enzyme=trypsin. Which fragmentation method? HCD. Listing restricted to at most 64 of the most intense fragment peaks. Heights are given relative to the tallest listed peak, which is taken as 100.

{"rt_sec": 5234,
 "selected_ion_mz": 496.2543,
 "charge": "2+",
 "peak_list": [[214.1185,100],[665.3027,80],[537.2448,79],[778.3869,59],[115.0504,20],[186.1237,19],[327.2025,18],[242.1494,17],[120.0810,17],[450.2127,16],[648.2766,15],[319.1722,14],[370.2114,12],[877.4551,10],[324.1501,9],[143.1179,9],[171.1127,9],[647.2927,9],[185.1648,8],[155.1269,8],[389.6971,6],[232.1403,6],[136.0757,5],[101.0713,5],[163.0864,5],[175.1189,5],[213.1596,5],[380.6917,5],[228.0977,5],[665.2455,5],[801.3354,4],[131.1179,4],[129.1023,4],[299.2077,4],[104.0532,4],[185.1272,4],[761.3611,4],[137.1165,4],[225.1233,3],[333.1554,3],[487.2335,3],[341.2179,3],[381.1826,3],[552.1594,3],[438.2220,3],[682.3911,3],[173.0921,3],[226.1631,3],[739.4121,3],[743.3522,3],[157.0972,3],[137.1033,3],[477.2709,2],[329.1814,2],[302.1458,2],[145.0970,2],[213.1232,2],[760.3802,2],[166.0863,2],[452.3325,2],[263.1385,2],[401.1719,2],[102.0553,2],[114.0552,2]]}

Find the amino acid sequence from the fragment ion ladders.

The precursor at m/z 496.2543, charge 2+, has a neutral mass of 990.494 Da.

y series | from C-terminus | start H2O + H+ (19.018):
y1 175.1189: +156.1011 = R
y2 232.1403: +57.0214 = G
y3 319.1722: +87.0319 = S
y4 450.2127: +131.0405 = M
y5 537.2448: +87.0321 = S
y6 665.3027: +128.0579 = Q
y7 778.3869: +113.0842 = L/I
y8 877.4551: +99.0682 = V
What is left from the last y ion to MH+: 114.05 = a gap consistent with N, or G + G

b series from the N-terminal end, starting value H+ (1.007):
b? 115.0504: +114.0431 = a gap consistent with N, or G + G
b? 214.1185: +99.0681 = V
b? 327.2025: +113.0840 = L/I

The steps fix <114.0431>VLQSMSGR, where a mass stands for residues that they leave open. L stands for leucine or isoleucine, which have the same mass.

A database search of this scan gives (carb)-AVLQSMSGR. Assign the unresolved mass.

- (carb)-A: calculated 114.043, observed 114.0431
Total: 990.492 Da calculated, 990.494 Da from the precursor.

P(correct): 99%
Explained peaks: 101.07 is Q immonium, 104.05 is M immonium, 115.05 is b1, 175.12 is y1, 185.16 is int VL-CO, 186.12 is a2, 213.16 is int VL, 214.12 is b2, 232.14 is y2, 242.15 is int LQ, 299.21 is a3, 302.15 is y3-NH3, 319.17 is y3, 324.15 is y6-H2O²⁺, 327.20 is b3, 329.18 is int LQS, 333.16 is y6²⁺, 341.22 is int VLQ, 380.69 is y7-H2O²⁺, 381.18 is y7-NH3²⁺, 389.70 is y7²⁺, 450.21 is y4, 537.24 is y5, 647.29 is y6-H2O, 648.28 is y6-NH3, 665.30 is y6, 761.36 is y7-NH3, 778.39 is y7, 877.46 is y8